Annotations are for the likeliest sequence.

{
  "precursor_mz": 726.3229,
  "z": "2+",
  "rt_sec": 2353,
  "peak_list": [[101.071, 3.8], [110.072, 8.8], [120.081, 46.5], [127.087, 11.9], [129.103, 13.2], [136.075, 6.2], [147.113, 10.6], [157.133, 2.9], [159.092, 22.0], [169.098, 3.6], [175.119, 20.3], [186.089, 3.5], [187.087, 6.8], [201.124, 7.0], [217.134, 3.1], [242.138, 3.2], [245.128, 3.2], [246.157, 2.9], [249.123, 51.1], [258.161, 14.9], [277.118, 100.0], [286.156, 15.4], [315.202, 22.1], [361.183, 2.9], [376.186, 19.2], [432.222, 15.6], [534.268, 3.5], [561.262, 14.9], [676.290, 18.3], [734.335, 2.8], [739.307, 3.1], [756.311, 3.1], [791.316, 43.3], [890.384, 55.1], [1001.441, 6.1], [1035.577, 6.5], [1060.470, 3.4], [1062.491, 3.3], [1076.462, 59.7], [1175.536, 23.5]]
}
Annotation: [(175.12, "y1"), (361.18, "y3"), (432.22, "y4"), (561.26, "y5"), (676.29, "y6"), (791.32, "y7"), (890.38, "y8"), (1076.46, "y9"), (1175.54, "y10"), (277.12, "b2"), (376.19, "b3"), (249.12, "a2"), (258.16, "VW-28 internal"), (286.16, "VW internal"), (120.08, "imm F"), (159.09, "imm W")]
Peptide call: FEVWVDDEAGER
Reliability: 0.99
Formula: C64H90N16O23 | Monoisotopic mass: 1450.6365 Da | Precursor mass error: -3.6 ppm | Bond coverage: 9 of 11 | Source protein: PilZ domain-containing protein (MXAN_2649, Q1D905) | Species: Myxococcus xanthus

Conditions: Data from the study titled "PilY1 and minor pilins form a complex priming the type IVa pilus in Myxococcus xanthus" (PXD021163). Sampled organism(s): Myxococcus xanthus DK 1622. Sample conditions: strain: DK1622 derivative. Proteins were digested with trypsin. What were the spectra measured on? Q Exactive.